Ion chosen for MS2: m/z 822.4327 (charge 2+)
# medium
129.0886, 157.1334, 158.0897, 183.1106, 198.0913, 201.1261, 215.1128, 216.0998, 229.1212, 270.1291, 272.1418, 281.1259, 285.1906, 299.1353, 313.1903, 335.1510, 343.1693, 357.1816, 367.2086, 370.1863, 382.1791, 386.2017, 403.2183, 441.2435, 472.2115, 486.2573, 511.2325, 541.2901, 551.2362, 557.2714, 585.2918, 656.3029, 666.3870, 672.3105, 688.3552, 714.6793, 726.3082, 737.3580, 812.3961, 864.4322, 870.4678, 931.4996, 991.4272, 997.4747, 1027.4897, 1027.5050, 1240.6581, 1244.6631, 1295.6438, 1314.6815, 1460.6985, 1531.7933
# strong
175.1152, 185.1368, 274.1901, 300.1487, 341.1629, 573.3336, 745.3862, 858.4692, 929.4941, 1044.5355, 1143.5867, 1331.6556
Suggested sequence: LAQSTVDALGDAVEVR, probability 99%
PTMs: none
Formula: C69H118N20O26
Monoisotopic mass: 1642.8526 Da
Mass error: -1.1 ppm
Backbone bonds with an ion: 10 of 15
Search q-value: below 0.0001
Protein: D-3-phosphoglycerate dehydrogenase (Cgl1284, Q8NQY7)
Protein positions: 15-30
Observed mass: 1642.851 Da
Stretches of unproven order: L1-Q3, A12-E14, V15-R16
Marked peaks: a2 at 157.1334, y1-NH3 at 158.0897, int. QS at 216.0998, y2 at 274.1901, a3 at 285.1906, b3 at 313.1903, y3-NH3 at 386.2017, y5 at 573.3336, y6 at 688.3552, y7 at 745.3862, y8 at 858.4692, y9 at 929.4941, y10-NH3 at 1027.5050, y10 at 1044.5355, y11 at 1143.5867, y12 at 1244.6631, y13 at 1331.6556

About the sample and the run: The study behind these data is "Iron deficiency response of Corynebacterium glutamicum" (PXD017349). The analysed material came from Corynebacterium glutamicum ATCC 13032. The digesting enzyme was trypsin. The measurements were made on TripleTOF 6600.